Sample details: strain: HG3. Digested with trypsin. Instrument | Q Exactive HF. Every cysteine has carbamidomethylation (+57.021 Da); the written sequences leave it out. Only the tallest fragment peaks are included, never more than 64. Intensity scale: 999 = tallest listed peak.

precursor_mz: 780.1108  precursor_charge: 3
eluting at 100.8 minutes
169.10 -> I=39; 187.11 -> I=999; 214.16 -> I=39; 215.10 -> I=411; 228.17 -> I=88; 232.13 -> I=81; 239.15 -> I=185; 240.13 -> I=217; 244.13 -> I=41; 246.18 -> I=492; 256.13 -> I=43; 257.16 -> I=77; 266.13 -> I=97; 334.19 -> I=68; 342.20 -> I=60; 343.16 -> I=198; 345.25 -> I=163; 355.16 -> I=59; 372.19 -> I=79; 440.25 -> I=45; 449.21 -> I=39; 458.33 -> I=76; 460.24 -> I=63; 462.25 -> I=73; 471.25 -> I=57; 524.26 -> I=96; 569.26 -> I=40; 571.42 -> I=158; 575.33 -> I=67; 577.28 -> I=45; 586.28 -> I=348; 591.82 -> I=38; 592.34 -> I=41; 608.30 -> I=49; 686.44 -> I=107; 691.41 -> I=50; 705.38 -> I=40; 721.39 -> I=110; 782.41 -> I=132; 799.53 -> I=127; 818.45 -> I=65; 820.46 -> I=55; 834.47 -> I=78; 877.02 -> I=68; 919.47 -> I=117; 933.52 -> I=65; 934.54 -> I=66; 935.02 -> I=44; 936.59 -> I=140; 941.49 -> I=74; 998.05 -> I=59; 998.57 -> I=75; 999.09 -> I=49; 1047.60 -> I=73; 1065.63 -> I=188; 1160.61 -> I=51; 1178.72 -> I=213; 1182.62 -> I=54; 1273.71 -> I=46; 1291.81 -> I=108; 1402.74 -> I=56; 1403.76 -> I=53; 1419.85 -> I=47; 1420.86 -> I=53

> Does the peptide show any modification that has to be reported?
None.

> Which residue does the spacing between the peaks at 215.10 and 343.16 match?
A gap of 128.06 fits glutamine (Q), residue mass 128.06.

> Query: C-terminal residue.
Lysine, i.e. K.

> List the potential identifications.
DVQKDPVHQIIEHIDLLVVK - near certain, 99%

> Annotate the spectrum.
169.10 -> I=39 ?; 187.11 -> I=999 a2; 214.16 -> I=39 ?; 215.10 -> I=411 b2; 228.17 -> I=88 y2-H2O; 232.13 -> I=81 ?; 239.15 -> I=185 ?; 240.13 -> I=217 ?; 244.13 -> I=41 internal KD; 246.18 -> I=492 y2; 256.13 -> I=43 ?; 257.16 -> I=77 internal QK; 266.13 -> I=97 internal HQ; 334.19 -> I=68 internal PVH; 342.20 -> I=60 internal IDL; 343.16 -> I=198 b3; 345.25 -> I=163 y3; 355.16 -> I=59 ?; 372.19 -> I=79 internal QKD; 440.25 -> I=45 internal KDPV; 449.21 -> I=39 internal DPVH; 458.33 -> I=76 y4; 460.24 -> I=63 b8 2+; 462.25 -> I=73 internal PVHQ; 471.25 -> I=57 b4; 524.26 -> I=96 b9 2+; 569.26 -> I=40 b5-NH3; 571.42 -> I=158 y5; 575.33 -> I=67 internal PVHQI; 577.28 -> I=45 ?; 586.28 -> I=348 b5; 591.82 -> I=38 ?; 592.34 -> I=41 ?; 608.30 -> I=49 ?; 686.44 -> I=107 y6; 691.41 -> I=50 ?; 705.38 -> I=40 ?; 721.39 -> I=110 ?; 782.41 -> I=132 b7; 799.53 -> I=127 y7; 818.45 -> I=65 ?; 820.46 -> I=55 ?; 834.47 -> I=78 ?; 877.02 -> I=68 y15 2+; 919.47 -> I=117 b8; 933.52 -> I=65 ?; 934.54 -> I=66 y16 2+; 935.02 -> I=44 ?; 936.59 -> I=140 y8; 941.49 -> I=74 ?; 998.05 -> I=59 ?; 998.57 -> I=75 y17 2+; 999.09 -> I=49 ?; 1047.60 -> I=73 ?; 1065.63 -> I=188 y9; 1160.61 -> I=51 b10; 1178.72 -> I=213 y10; 1182.62 -> I=54 ?; 1273.71 -> I=46 ?; 1291.81 -> I=108 y11; 1402.74 -> I=56 b12; 1403.76 -> I=53 ?; 1419.85 -> I=47 y12; 1420.86 -> I=53 y12 M+1